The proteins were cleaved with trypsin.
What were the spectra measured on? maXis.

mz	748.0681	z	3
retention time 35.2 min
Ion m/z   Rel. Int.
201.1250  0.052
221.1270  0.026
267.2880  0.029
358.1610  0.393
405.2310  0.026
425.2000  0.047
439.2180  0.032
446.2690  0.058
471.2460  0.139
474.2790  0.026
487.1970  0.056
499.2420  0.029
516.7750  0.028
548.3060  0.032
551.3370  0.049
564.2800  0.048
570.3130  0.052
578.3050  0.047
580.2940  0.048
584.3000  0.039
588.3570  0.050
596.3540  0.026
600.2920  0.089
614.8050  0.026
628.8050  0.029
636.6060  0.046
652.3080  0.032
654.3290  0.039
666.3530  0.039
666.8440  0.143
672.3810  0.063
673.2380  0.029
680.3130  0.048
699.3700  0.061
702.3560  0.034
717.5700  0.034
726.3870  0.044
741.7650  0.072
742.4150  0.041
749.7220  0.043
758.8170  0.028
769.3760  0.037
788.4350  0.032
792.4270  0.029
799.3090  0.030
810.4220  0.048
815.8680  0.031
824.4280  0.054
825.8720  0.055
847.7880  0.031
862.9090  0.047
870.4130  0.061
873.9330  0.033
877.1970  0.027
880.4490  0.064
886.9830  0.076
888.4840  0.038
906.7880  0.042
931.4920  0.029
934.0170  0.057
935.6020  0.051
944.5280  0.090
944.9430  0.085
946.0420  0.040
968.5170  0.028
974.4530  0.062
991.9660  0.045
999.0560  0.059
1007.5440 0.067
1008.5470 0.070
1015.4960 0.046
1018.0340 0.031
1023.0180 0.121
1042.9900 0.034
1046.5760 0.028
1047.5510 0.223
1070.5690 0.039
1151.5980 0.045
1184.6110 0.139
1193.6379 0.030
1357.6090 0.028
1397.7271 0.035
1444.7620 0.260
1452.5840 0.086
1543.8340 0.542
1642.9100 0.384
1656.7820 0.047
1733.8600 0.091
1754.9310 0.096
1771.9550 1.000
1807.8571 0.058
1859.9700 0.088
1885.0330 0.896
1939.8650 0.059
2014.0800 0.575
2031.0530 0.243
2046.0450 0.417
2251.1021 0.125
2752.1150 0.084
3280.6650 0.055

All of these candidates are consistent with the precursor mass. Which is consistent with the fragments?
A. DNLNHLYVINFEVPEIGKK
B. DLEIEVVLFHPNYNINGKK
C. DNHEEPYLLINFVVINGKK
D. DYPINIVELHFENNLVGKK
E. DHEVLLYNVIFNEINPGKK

Candidate B.

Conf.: 0.99
Assigned peaks:
201.1250	a(2)
358.1610	b(3)
446.2690	y(4)
471.2460	b(4)
584.3000	y(10)-NH3 2+
600.2920	b(5)
666.3530	y(11) 2+
934.0170	y(16)-H2O 2+
1007.5440	y(17) 2+
1047.5510	y(9)
1184.6110	y(10)
1444.7620	y(12)
1543.8340	y(13)
1642.9100	y(14)
1754.9310	y(15)-NH3
1771.9550	y(15)
1885.0330	y(16)
2014.0800	y(17)